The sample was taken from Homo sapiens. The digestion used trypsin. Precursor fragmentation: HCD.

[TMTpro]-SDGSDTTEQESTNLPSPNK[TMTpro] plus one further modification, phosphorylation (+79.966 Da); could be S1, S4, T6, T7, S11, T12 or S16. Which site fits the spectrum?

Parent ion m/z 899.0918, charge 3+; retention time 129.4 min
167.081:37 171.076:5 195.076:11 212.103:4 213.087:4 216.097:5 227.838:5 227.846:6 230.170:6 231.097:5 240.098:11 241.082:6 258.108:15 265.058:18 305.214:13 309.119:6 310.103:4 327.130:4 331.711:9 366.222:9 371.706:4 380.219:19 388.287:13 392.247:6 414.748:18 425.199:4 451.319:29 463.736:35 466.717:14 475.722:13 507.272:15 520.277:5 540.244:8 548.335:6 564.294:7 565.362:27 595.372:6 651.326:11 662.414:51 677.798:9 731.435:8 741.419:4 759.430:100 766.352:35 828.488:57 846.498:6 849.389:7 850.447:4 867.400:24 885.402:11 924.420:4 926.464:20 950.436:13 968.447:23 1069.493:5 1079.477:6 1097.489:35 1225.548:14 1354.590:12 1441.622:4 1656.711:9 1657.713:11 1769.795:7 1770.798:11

Checked against y5²⁺ at 463.736, y5 at 926.464 and b13 at 1656.711: S16 fits, no fit for T12. Looking at y5²⁺ at 463.736, y5 at 926.464 and b13 at 1656.711, the match is with S16, not with S11. The fragment evidence, y5²⁺ at 463.736, b7 at 968.447 and b8 at 1097.489, agrees with S16 but not with T7. With the modification at S16, the peptide reads [TMTpro]-SDGSDTTEQESTNLPS[Phospho]PNK[TMTpro].

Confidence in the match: 99%
Fragment assignments: 212.103 internal-PN; 213.087 internal-TE-H2O; 216.097 internal-TN; 231.097 internal-TE; 240.098 internal-EQ-H2O; 258.108 internal-EQ; 265.058 internal-PS[Phospho]; 305.214 whole tag; 331.711 y3²⁺; 366.222 y4-H3PO4²⁺; 392.247 b1; 414.748 y5-H3PO4²⁺; 451.319 y1; 463.736 y5²⁺; 507.272 b2; 520.277 y6²⁺; 548.335 y2-NH3; 564.294 b3; 565.362 y2; 651.326 b4; 662.414 y3; 731.435 y4-H3PO4; 766.352 b5; 828.488 y5-H3PO4; 849.389 b6-H2O; 867.400 b6; 926.464 y5; 950.436 b7-H2O; 968.447 b7; 1069.493 a8; 1079.477 b8-H2O; 1097.489 b8; 1225.548 b9; 1354.590 b10; 1441.622 b11; 1656.711 b13; 1657.713 b13 13C; 1769.795 b14; 1770.798 b14 13C